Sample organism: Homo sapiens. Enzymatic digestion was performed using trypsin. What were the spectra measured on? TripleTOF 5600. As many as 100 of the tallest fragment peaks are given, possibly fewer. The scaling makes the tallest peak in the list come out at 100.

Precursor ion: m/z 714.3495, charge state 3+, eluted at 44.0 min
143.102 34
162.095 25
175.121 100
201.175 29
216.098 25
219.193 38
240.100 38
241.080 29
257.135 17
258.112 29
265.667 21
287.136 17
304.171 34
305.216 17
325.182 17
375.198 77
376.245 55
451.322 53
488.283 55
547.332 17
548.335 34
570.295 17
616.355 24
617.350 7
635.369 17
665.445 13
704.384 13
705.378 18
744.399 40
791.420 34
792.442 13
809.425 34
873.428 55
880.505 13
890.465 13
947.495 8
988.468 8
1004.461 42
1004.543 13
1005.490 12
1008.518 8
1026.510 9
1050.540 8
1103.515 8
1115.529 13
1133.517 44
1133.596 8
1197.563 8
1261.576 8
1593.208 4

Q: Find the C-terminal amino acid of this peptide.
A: It is arginine (R).

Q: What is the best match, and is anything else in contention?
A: [iTRAQ8plex]-ATASSSAQEMEQQLAER (99%)

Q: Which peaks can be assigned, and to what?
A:
- y1, 175.121
- y2-17, 287.136
- y3, 375.198
- b1, 376.245
- y4, 488.283
- b3, 548.335
- b4-18, 617.350
- b4, 635.369
- b5-18, 704.384
- y6, 744.399
- b6-18, 791.420
- b6, 809.425
- y7, 873.428
- b8, 1008.518
- y9-18, 1115.529
- y9, 1133.517
- y10, 1261.576

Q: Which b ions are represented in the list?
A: b1, b3, b4, b6 and b8.

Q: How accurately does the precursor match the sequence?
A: Against the calculated m/z of 714.3530, the error is -5.0 ppm.

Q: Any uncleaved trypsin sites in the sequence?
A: Missed sites: 0.

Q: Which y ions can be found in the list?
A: y1, y3, y4, y6, y7, y9 and y10.